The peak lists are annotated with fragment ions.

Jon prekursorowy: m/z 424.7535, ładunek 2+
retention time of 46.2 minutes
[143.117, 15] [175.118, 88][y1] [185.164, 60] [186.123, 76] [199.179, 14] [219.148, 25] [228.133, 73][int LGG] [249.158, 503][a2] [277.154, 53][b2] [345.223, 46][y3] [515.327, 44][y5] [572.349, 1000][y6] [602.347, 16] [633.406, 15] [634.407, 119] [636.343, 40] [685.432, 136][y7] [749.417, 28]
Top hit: YLGGLLGR
Confidence: 50%
Close rivals: YIGGIIGR, probability 50%
I/L variants: identical fragment masses.
Precursor neutral mass: 847.492 Da

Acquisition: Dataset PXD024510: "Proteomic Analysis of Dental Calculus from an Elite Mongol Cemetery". Experimental condition: organism: Homo sapiens; material: dental calculus (archaeological); extract: SP3 protein extraction, trypsin digest. The protease here was trypsin. Run on Q Exactive.